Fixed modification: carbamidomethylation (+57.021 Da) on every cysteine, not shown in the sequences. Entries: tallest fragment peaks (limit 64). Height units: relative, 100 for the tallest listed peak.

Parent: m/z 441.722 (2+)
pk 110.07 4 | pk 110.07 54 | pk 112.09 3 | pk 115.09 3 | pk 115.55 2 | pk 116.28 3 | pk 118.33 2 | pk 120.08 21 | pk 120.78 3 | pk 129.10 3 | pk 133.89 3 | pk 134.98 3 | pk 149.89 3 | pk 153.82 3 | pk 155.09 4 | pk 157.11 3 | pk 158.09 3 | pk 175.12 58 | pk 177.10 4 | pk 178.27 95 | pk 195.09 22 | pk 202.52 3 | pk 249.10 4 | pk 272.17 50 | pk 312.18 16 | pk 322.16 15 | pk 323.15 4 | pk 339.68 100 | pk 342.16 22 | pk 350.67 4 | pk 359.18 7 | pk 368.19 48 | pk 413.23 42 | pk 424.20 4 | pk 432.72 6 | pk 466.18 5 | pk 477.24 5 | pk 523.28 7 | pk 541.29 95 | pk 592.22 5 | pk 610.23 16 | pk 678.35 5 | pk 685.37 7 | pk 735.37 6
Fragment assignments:
y5^2+	339.68
y4	541.29
y1	175.12
imm. H	110.07
y6^2+	368.19
y3	413.23
int(GH)	195.09
b3	342.16
imm. F	120.08
y2	312.18
y6-18^2+	359.18
y4-18	523.28
y6	735.37
parent-18^2+	432.72
y5	678.35
int(GHQ)	323.15
a2	177.10
imm. R-17	112.09
y1-18	157.11
y1-17	158.09
Leading candidate: FGHQTHR (confidence 99%)
Theoretical neutral mass: 881.4256 Da; Bonds covered: 6 of 6; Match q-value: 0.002; Source protein: Small ribosomal subunit protein uS2 (rpsB, Q2K8Y7); Organism: Rhizobium etli; Specificity: one end was not made by the enzyme

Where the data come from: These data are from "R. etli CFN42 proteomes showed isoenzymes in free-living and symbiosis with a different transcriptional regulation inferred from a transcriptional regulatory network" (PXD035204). The sample was obtained from Rhizobium etli CFN 42. The sample: strain: CFN42; material: bacteroids from root nodules; setting: symbiosis with Phaseolus vulgaris; time: 18 days post-inoculation. Digestion protease: trypsin. Fragment spectra were generated by HCD and measured on LTQ.